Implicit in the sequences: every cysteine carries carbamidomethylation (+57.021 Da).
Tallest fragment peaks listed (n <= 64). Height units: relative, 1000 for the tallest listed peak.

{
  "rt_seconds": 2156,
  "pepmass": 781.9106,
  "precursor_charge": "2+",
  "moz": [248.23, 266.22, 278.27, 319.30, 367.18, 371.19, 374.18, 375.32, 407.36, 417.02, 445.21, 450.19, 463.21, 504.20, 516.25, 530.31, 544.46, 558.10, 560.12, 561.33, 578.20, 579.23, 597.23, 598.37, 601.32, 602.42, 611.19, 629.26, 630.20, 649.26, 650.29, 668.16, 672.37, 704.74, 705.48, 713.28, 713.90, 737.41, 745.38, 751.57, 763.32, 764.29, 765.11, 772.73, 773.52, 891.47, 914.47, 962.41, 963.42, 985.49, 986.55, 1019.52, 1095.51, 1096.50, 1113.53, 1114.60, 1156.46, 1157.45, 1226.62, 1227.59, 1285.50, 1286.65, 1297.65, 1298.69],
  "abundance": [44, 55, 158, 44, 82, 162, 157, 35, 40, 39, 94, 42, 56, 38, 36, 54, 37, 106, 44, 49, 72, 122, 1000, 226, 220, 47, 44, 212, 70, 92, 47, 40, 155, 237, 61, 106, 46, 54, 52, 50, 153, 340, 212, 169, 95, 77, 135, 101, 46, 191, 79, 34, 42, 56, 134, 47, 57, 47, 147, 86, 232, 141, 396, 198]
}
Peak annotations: 1297.65 y12 | 1285.50 b12 | 601.32 y5 | 1298.69 y12+i | 985.49 y9 | 772.73 precursor-18^2 | 278.27 y2 | 672.37 y6 | 1226.62 y11 | 1286.65 b12+i | 914.47 y8 | 1113.53 y10 | 713.28 y13^2 | 962.41 b9 | 649.26 b6 | 1227.59 y11+i | 986.55 y9+i | 891.47 b8 | 578.20 b5 | 1156.46 b11 | 1096.50 y10-17 | 266.22 b2 | 561.33 b5-17 | 1114.60 y10+i | 1157.45 b11+i | 602.42 y5+i | 650.29 b6+i | 963.42 b9+i | 248.23 b2-18 | 560.12 b5-18 | 1095.51 y10-18 | 450.19 b4 | 1019.52 b10
Candidate: HQALQAEIAGHEPR(+6.02) (prob. 99%)
Formula: C60[13C]6H105N23O21; Monoisotopic mass: 1561.8057 Da; Bond coverage: 11 of 13; Protein match: Spectrin alpha chain, non-erythrocytic 1 (Sptan1, P16546); Residues: 826-839; Neutral mass: 1561.807 Da; Residues the ladder does not order: E7-I8, P13-R14

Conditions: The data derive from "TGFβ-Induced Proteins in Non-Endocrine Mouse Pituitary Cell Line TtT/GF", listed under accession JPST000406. The origin of the sample is Mus musculus. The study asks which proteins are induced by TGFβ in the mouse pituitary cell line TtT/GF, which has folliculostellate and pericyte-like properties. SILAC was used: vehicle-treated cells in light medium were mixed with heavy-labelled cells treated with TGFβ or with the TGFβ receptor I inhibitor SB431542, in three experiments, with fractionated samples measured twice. Conditions of this sample: strain: TtT/GF; material: cultured cells; silac mix: vehicle (light) and SB431542 TGFβ receptor I inhibitor (heavy); fraction: fraction 11. Protein digestion was performed with trypsin. Data were collected on LTQ Orbitrap. Fragment masses are of low resolution, good to about 0.5 m/z.